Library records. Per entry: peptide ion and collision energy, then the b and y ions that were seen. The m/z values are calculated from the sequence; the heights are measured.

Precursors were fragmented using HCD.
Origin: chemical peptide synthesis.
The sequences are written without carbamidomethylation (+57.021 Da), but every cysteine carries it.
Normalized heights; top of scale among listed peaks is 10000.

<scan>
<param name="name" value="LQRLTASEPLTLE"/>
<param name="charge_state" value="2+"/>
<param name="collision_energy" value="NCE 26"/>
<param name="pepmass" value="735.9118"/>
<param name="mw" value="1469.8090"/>
<mz>148.060 242.150 261.145 362.192 385.730 398.251 450.251 475.276 498.777 511.335 555.319 572.329 605.843 612.383 662.385 683.420 701.372 770.452 788.404 859.441 899.495 996.547 1073.573 1109.631 1210.679 1229.674 1323.763</mz>
<h>1114 302 4478 1755 60 391 398 82 2517 384 1681 4758 4180 876 814 1063 256 1050 81 59 10000 209 36 4226 3201 184 200</h>
<annotation>"y1" "b2" "y2" "y3" "b7++" "b3" "b8++" "y4" "b9++" "b4" "b10++" "y5" "b11++" "b5" "b12++" "b6" "y6" "b7" "y7" "y8" "b8" "b9" "y10" "b10" "b11" "y11" "b12"</annotation>
</scan>

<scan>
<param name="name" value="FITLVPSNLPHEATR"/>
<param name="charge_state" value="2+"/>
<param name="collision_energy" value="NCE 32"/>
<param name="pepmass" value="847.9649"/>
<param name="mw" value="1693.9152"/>
<mz>175.119 261.160 276.167 347.204 362.207 412.225 475.292 561.289 574.360 610.823 613.305 710.358 823.442 937.485 1024.517 1121.570 1220.638 1333.722 1434.770</mz>
<h>225 926 72 275 2079 174 810 1119 223 234 62 1094 217 153 264 10000 845 265 287</h>
<annotation>"y1" "b2" "y2" "y3" "b3" "y7++" "b4" "y10++" "b5" "y11++" "y5" "y6" "y7" "y8" "y9" "y10" "y11" "y12" "y13"</annotation>
</scan>

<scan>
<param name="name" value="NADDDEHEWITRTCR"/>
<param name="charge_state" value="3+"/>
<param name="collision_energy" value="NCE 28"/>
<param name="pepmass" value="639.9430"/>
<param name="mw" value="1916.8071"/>
<mz>175.119 186.087 301.114 403.719 416.141 436.197 496.758 561.280 629.809 694.330 751.844 809.357 866.871 872.355 902.389</mz>
<h>263 2097 240 117 148 395 702 740 1721 1659 1720 3340 10000 149 2065</h>
<annotation>"y1" "b2" "b3" "y6++" "b4" "y3" "y7++" "y8++" "y9++" "y10++" "y11++" "y12++" "y13++" "b14++" "y14++"</annotation>
</scan>

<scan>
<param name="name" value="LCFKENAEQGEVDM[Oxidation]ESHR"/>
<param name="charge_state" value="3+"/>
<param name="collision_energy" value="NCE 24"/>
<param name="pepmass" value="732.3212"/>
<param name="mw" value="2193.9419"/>
<mz>175.119 274.122 312.178 338.148 395.661 399.210 421.190 432.208 445.195 496.729 509.717 528.253 538.227 549.285 560.758 589.269 602.257 653.790 666.778 675.288 678.328 702.296 703.324 759.318 760.838 790.315 792.371 823.839 863.408 887.887 889.383 898.877 942.393 961.421 992.451 1010.922 1018.426 1041.436 1075.447 1120.509 1177.531 1203.506 1306.573 1520.669</mz>
<h>1664 6348 1108 1609 1122 1321 1519 286 2271 1584 1301 1150 3147 353 2426 1470 2180 3611 984 1891 1197 1256 972 1692 1298 6729 458 3147 1526 4097 5259 573 295 10000 3950 710 1376 1467 4905 1161 345 1131 979 511</h>
<annotation>"y1" "b2" "y2" "y5++" "y6++" "y3" "b3" "b7++" "y7++" "b8++" "y8++" "y4" "y9++" "b4" "b9++" "b10++" "y10++" "b11++" "y11++" "y5" "b5" "y12++" "b12++" "y13++" "b13++" "y6" "b6" "y14++" "b7" "y15++" "y7" "b15++" "b16++" "y16++" "b8" "b17++" "y8" "y17++" "y9" "b9" "b10" "y10" "b11" "b13"</annotation>
</scan>

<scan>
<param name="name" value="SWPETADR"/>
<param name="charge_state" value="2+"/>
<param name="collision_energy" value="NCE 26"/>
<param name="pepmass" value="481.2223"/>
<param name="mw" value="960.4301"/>
<mz>175.119 274.119 344.667 361.183 437.706 462.231 591.273 688.326</mz>
<h>447 2891 8491 129 87 1388 1068 10000</h>
<annotation>"y1" "b2" "y6++" "y3" "y7++" "y4" "y5" "y6"</annotation>
</scan>

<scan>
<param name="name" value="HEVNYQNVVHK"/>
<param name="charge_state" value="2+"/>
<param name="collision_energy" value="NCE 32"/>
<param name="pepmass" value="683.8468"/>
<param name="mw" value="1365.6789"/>
<mz>147.113 267.109 284.172 366.177 383.240 480.220 610.794 885.385 887.473 984.453 1001.516 1083.522 1100.585 1229.627</mz>
<h>2935 10000 5771 2301 1184 1782 2185 3052 1445 2910 2382 4448 6421 2935</h>
<annotation>"y1" "b2" "y2" "b3" "y3" "b4" "b10++" "b7" "y7" "b8" "y8" "b9" "y9" "y10"</annotation>
</scan>

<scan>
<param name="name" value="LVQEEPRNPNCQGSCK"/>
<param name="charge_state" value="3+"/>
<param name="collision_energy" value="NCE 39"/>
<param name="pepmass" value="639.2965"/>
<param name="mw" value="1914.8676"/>
<mz>147.113 213.160 307.143 341.218 394.175 451.197 475.695 659.293 723.814 739.286 788.336 852.365 950.382 1064.425 1317.579 1575.664</mz>
<h>5830 5093 9966 983 3904 7144 1022 10000 1367 3059 3945 3376 3696 1367 2769 676</h>
<annotation>"y1" "b2" "y2" "b3" "y3" "y4" "y8++" "y11++" "y12++" "y6" "y13++" "y14++" "y8" "y9" "y11" "y13"</annotation>
</scan>

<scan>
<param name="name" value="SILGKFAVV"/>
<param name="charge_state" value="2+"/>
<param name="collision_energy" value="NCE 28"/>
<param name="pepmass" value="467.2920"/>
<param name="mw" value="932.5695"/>
<mz>118.086 201.123 217.155 314.207 367.234 563.355 620.377 646.392 717.429 733.461 816.498</mz>
<h>3093 6650 761 630 761 251 4148 575 3445 10000 2145</h>
<annotation>"y1" "b2" "y2" "b3" "y7++" "y5" "y6" "b6" "b7" "y7" "b8"</annotation>
</scan>

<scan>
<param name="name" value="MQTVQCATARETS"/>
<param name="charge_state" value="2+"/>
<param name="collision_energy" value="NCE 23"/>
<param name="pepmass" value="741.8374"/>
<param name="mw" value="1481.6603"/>
<mz>104.052 106.050 207.098 260.106 336.140 361.154 460.222 492.241 512.230 561.764 563.278 574.271 588.281 612.288 638.792 664.326 676.317 689.316 735.363 748.312 819.349 895.394 920.396 991.434 1023.452 1122.521 1147.535 1223.568 1276.577 1351.627</mz>
<h>782 70 707 9033 407 5020 1891 2307 578 125 2158 919 1161 604 2625 2915 1268 4302 2991 649 445 6646 389 291 10000 3706 901 9312 560 251</h>
<annotation>"imm. M" "y1" "y2" "b2" "y3" "b3" "b4" "y4" "y9++" "y10++" "y5" "b10++" "b5" "y11++" "b11++" "y6" "y12++" "b12++" "y7" "b6" "b7" "y8" "b8" "b9" "y9" "y10" "b10" "y11" "b11" "y12"</annotation>
</scan>

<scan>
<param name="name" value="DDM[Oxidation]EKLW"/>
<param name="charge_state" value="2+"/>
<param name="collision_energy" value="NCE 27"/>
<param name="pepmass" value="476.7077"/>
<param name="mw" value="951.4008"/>
<mz>205.097 231.061 318.181 361.681 378.097 419.194 446.276 507.139 575.319 635.234 722.354 748.318 837.381</mz>
<h>10000 3438 2485 2795 2461 2230 2307 2136 4255 1575 4031 5542 265</h>
<annotation>"y1" "b2" "y2" "y5++" "b3" "y6++" "y3" "b4" "y4" "b5" "y5" "b6" "y6"</annotation>
</scan>

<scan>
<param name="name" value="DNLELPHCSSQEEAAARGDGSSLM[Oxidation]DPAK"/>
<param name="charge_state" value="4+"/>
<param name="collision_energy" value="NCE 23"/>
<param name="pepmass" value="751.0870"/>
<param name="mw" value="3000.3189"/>
<mz>147.113 230.077 315.203 343.161 472.204 585.288 660.814 696.333 713.312 731.851 742.322 774.002 796.373 806.353 809.028 844.048 860.894 887.062 924.757 924.923 968.439 1011.955 1091.971 1093.483 1160.500 1209.026 1281.553</mz>
<h>710 7749 1069 2517 1473 1147 659 1887 329 3679 2107 3010 2739 10000 359 6182 3416 6543 4719 835 875 798 947 409 377 335 363</h>
<annotation>"y1" "b2" "y3" "b3" "b4" "b5" "y13++" "y14++" "b20+++" "y15++" "b21+++" "y22+++" "y16++" "y23+++" "b23+++" "y24+++" "y17++" "y25+++" "y26+++" "y18++" "y19++" "y20++" "y21++" "y11" "y22++" "y23++" "b11"</annotation>
</scan>

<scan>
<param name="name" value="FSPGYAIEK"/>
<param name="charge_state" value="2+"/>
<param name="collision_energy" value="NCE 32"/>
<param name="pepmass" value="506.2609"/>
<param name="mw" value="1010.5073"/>
<mz>147.113 235.108 276.155 312.174 340.684 389.211 432.727 460.277 623.340 680.361 736.366 777.414 864.446</mz>
<h>583 1342 463 19 8 10000 308 574 673 2400 8 3445 339</h>
<annotation>"y1" "b2" "y2" "y5++" "y6++" "y7++" "y8++" "y4" "y5" "y6" "b7" "y7" "y8"</annotation>
</scan>